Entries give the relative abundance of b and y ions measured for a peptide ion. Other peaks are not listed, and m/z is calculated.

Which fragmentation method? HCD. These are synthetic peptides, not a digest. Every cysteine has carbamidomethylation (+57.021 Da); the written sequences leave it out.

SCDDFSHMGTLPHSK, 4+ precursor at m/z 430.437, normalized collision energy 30
147.113: 25 (y1) | 234.145: 28 (y2) | 234.632: 33 (y4^2) | 248.070: 25 (b2) |
341.698: 4 (y6^2) | 365.519: 4 (y10^3) | 371.204: 22 (y3) | 468.257: 100 (y4) |
504.258: 28 (y9^2) | 547.774: 23 (y10^2) | 621.308: 29 (y11^2) | 678.822: 15 (y12^2) |
682.388: 5 (y6) | 736.335: 4 (y13^2) | 739.410: 37 (y7) | 870.450: 25 (y8)

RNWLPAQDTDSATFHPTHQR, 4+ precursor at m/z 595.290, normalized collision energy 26
175.119: 2 (y1) | 271.151: 1 (b2) | 285.661: 11 (b4^2) | 334.187: 14 (b5^2) |
369.706: 4 (b6^2) | 388.202: 4 (y6^2) | 433.735: 2 (b7^2) | 457.231: 16 (b3) |
466.557: 1 (y12^3) | 512.260: 6 (y8^2) | 541.284: 6 (y4) | 541.773: 3 (b9^2) |
547.585: 1 (y14^3) | 547.778: 7 (y9^2) | 570.315: 100 (b4) | 591.294: 31 (y10^2) |
603.615: 32 (y16^3) | 638.337: 22 (y5) | 648.808: 29 (y11^2) | 699.331: 30 (y12^2) |
735.347: 7 (b19^3) | 738.405: 32 (b6) | 756.845: 60 (y13^2) | 775.396: 8 (y6) |
820.874: 23 (y14^2) | 856.393: 11 (y15^2) | 866.463: 4 (b7) | 904.919: 20 (y16^2) |
981.490: 4 (b8)

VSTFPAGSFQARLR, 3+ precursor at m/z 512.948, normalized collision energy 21
187.108: 9 (b2) | 288.155: 2 (b3) | 435.224: 3 (b4) | 467.764: 1 (y8^2) |
503.283: 3 (y9^2) | 551.809: 100 (y10^2) | 625.344: 21 (y11^2) | 675.867: 49 (y12^2) |
719.383: 31 (y13^2)

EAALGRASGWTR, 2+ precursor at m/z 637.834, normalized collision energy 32
175.119: 65 (y1) | 201.087: 31 (b2) | 272.124: 42 (b3) | 276.167: 7 (y2) |
442.230: 5 (b5) | 445.733: 7 (y8^2) | 462.246: 5 (y3) | 502.275: 6 (y9^2) |
519.267: 10 (y4) | 537.794: 7 (y10^2) | 573.312: 100 (y11^2) | 598.331: 13 (b6) |
606.299: 18 (y5) | 669.368: 4 (b7) | 677.337: 41 (y6) | 756.400: 4 (b8) |
813.421: 10 (b9) | 999.501: 21 (b10) | 1100.548: 21 (b11) | 1145.617: 20 (y11)

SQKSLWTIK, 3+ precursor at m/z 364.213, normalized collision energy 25
130.602: 1 (y2^2) | 147.113: 69 (y1) | 181.126: 6 (y3^2) | 216.098: 27 (b2) |
216.116: 3 (b4^2) | 260.197: 35 (y2) | 272.658: 1 (b5^2) | 274.166: 9 (y4^2) |
330.708: 1 (y5^2) | 344.193: 11 (b3) | 361.245: 100 (y3) | 365.698: 5 (b6^2) |
416.222: 2 (b7^2) | 431.225: 26 (b4) | 438.271: 28 (y7^2) | 502.300: 2 (y8^2) |
544.309: 21 (b5) | 547.324: 70 (y4) | 660.408: 8 (y5) | 730.388: 1 (b6) |
747.440: 22 (y6) | 831.436: 1 (b7) | 875.535: 1 (y7)

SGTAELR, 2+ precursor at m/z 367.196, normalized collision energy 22
145.061: 26 (b2) | 175.119: 21 (y1) | 244.645: 6 (y4^2) | 246.108: 21 (b3) |
288.203: 19 (y2) | 295.169: 41 (y5^2) | 417.246: 59 (y3) | 488.283: 100 (y4) |
589.330: 51 (y5) | 646.352: 18 (y6)

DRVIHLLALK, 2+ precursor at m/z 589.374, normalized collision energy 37
147.113: 63 (y1) | 260.197: 25 (y2) | 272.135: 3 (b2) | 311.177: 98 (b5^2) |
331.234: 22 (y3) | 367.719: 100 (b6^2) | 424.261: 52 (b7^2) | 444.318: 6 (y4) |
459.780: 40 (b8^2) | 484.288: 15 (b4) | 531.861: 6 (y9^2) | 621.347: 81 (b5) |
734.431: 28 (b6) | 847.515: 19 (b7) | 918.552: 28 (b8) | 1031.636: 5 (b9)

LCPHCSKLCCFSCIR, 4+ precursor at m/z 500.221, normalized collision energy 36
175.119: 50 (y1) | 274.122: 30 (b2) | 288.203: 16 (y2) | 442.199: 4 (b7^2) |
448.234: 28 (y3) | 535.266: 100 (y4) | 543.237: 53 (y12^3) | 575.588: 16 (y13^3) |
622.291: 14 (y9^2) | 628.931: 5 (y14^3) | 682.334: 47 (y5) | 745.822: 35 (y11^2) |
814.352: 6 (y12^2) | 842.365: 53 (y6) | 1002.395: 52 (y7) | 1115.479: 23 (y8)

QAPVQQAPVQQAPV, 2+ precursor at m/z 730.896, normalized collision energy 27
200.103: 4 (b2) | 215.139: 100 (y2) | 286.176: 10 (y3) | 297.156: 1 (b3) |
396.224: 7 (b4) | 414.235: 2 (y4) | 524.283: 35 (b5) | 542.293: 2 (y5) |
652.341: 9 (b6) | 723.378: 25 (b7) | 738.414: 7 (y7) | 809.452: 3 (y8) |
820.431: 1 (b8) | 919.500: 8 (b9) | 937.510: 1 (y9) | 1047.558: 9 (b10) |
1065.569: 1 (y10) | 1175.617: 4 (b11) | 1246.654: 20 (b12)

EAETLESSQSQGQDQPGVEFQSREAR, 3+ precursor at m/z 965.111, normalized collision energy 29
175.119: 6 (y1) | 201.087: 20 (b2) | 246.156: 12 (y2) | 309.670: 3 (y5^2) |
330.130: 13 (b3) | 373.699: 5 (y6^2) | 431.177: 10 (b4) | 447.233: 11 (y7^2) |
511.754: 14 (y8^2) | 544.261: 7 (b5) | 589.799: 7 (y10^2) | 638.326: 64 (y11^2) |
673.304: 7 (b6) | 702.355: 52 (y12^2) | 759.868: 9 (y13^2) | 823.898: 5 (y14^2) |
852.408: 39 (y15^2) | 916.438: 16 (y16^2) | 959.954: 52 (y17^2) | 1023.983: 21 (y18^2) |
1067.499: 47 (y19^2) | 1111.015: 100 (y20^2) | 1175.536: 93 (y21^2) | 1232.078: 38 (y22^2) |
1275.644: 4 (y11) | 1282.602: 28 (y23^2) | 1347.124: 13 (y24^2) | 1403.703: 12 (y12)

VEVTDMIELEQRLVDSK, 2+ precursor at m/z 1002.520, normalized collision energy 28
147.113: 8 (y1) | 229.118: 32 (b2) | 234.145: 100 (y2) | 328.187: 11 (b3) |
349.172: 29 (y3) | 429.234: 6 (b4) | 448.240: 10 (y4) | 544.261: 11 (b5) |
561.324: 5 (y5) | 665.372: 1 (y11^2) | 675.302: 17 (b6) | 717.425: 8 (y6) |
722.361: 9 (b12^2) | 730.893: 15 (y12^2) | 788.386: 14 (b7) | 788.406: 14 (y13^2) |
838.930: 16 (y14^2) | 845.484: 16 (y7) | 885.951: 2 (b15^2) | 888.464: 29 (y15^2) |
917.428: 9 (b8) | 929.467: 2 (b16^2) | 952.985: 8 (y16^2) | 974.527: 21 (y8) |
1030.513: 2 (b9) | 1087.611: 19 (y9) | 1216.653: 36 (y10) | 1329.737: 17 (y11) |
1443.715: 5 (b12) | 1460.778: 8 (y12) | 1556.799: 3 (b13) | 1575.805: 8 (y13) |
1655.867: 8 (b14) | 1676.852: 2 (y14) | 1770.894: 17 (b15)